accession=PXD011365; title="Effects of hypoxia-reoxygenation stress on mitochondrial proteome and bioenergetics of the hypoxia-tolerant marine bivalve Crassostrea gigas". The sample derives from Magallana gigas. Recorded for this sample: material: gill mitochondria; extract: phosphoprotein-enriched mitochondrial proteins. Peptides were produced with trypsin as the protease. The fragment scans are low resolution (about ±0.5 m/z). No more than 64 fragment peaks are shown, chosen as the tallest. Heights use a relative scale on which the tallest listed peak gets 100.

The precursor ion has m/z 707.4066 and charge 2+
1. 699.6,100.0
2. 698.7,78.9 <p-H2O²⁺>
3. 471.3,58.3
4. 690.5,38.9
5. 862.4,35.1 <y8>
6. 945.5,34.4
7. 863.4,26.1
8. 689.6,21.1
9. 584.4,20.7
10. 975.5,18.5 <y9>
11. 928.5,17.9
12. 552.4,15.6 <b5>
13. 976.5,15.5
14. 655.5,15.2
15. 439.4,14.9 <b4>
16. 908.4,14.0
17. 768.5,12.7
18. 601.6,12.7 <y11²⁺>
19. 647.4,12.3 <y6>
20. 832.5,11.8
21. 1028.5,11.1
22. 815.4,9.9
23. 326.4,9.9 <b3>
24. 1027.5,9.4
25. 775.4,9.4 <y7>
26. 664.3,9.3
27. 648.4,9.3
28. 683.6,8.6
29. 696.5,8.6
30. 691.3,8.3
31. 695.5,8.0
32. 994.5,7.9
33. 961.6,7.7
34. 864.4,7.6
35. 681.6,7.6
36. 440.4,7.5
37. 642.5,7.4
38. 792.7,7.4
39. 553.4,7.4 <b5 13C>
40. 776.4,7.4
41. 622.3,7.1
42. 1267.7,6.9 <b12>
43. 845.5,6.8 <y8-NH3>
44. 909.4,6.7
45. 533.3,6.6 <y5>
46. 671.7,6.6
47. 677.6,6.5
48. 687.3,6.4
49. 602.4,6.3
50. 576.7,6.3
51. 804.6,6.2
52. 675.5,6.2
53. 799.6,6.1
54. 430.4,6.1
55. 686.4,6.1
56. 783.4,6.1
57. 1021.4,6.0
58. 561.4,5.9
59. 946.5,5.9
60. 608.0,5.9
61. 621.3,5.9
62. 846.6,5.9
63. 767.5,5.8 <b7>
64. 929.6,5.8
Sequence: VLLILSQNSNNAK
Match confidence: 0.99
Next best: none close
Precursor error: -0.1 ppm; Explained intensity: 27%; Cleavages seen: 8 of 12; Stretches of unproven order: V1-L2, S9-A12